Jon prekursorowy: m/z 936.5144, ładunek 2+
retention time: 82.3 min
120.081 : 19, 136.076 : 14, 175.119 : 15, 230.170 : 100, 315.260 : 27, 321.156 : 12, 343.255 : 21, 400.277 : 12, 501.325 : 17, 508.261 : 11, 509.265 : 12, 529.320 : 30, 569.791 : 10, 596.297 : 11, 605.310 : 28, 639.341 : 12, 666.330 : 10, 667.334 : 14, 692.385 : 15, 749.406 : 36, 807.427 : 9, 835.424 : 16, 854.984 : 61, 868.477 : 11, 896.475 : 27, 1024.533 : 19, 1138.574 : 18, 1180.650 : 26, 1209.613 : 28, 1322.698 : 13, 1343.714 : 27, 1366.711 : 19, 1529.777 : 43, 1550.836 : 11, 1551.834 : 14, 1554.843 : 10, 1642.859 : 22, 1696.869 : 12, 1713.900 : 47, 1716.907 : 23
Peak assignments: imm(F) (120.08) | imm(Y) (136.08) | tag ion (230.17) | a1 (315.26) | y2-NH3 (321.16) | b1 (343.26) | b2 (400.28) | a3 (501.33) | b3 (529.32) | b4 (692.39) | b5 (749.41) | a6 (868.48) | b6 (896.48) | b7 (1024.53) | b8 (1138.57) | y10 (1180.65) | b9 (1209.61) | b10 (1322.70) | y11 (1343.71) | y13 (1529.78)
Best candidate: [TMT6plex]-LGEYGFQNALIVRY, probability 0.99
Modifications: a TMT 6/10/11-plex tag on the N-terminus; Precursor mass error: -0.1 ppm; Intensity explained: 59%; Bonds covered: 10 of 13; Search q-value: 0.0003; From protein: Albumin (ALB, P02769); Location: 421-434; Organism: Bos taurus; Measured neutral mass: 1871.014 Da; Peptide ends: one end was not made by the enzyme; Residues whose order the peaks leave open: I11-Y14

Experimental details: The sample under study is from Drosophila melanogaster. Experimental condition: extract: iPOND streptavidin pull-down of EdU-labelled nascent chromatin; multiplexed conditions: EdU pulse and thymidine chase replicates. The protease here was trypsin. Fragmentation technique: HCD.